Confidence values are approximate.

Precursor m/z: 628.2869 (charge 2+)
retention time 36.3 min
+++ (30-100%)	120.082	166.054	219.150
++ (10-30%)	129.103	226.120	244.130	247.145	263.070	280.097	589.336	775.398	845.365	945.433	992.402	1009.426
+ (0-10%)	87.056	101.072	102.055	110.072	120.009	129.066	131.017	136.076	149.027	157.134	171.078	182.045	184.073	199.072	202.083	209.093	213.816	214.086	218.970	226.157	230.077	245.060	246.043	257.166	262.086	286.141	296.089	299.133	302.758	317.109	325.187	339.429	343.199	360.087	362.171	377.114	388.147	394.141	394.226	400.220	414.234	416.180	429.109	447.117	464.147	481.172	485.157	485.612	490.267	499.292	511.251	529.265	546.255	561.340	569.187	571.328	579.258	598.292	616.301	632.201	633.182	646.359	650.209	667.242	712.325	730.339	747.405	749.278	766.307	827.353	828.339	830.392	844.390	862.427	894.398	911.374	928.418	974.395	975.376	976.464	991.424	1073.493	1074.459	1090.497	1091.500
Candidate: FVDKVGESNNM(+15.99) 99%
Formula: C52H82N14O20S
Explained intensity: 68%
Bond coverage: 9 of 10
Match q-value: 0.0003
Organism: Homo sapiens
Residues whose order the peaks leave open: F1-V2
Labelled peaks:
- 87.06: imm N
- 102.06: imm E
- 120.08: imm F
- 166.05: y1
- 184.07: internal SN-H2O
- 202.08: internal SN
- 219.15: a2
- 244.13: internal DK
- 247.15: b2
- 262.09: y2-H2O
- 263.07: y2-NH3
- 280.10: y2
- 286.14: internal VGE
- 343.20: internal VDK
- 362.17: b3
- 377.11: y3-NH3
- 388.15: internal GESN
- 394.14: y3
- 400.22: internal DKVG
- 414.23: internal KVGE
- 464.15: y4-NH3
- 481.17: y4
- 490.27: b4
- 561.34: a5
- 571.33: b5-H2O
- 589.34: b5
- 646.36: b6
- 650.21: y6-NH3
- 667.24: y6
- 747.41: a7
- 749.28: y7-NH3
- 766.31: y7
- 775.40: b7
- 862.43: b8
- 894.40: y8
- 945.43: y9-CH4SO
- 976.46: b9
- 991.42: y9-H2O
- 992.40: y9-NH3
- 1009.43: y9
- 1073.49: b10-NH3

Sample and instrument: Derived from Homo sapiens. No protease was used to prepare these peptides. What were the spectra measured on? orbitrap.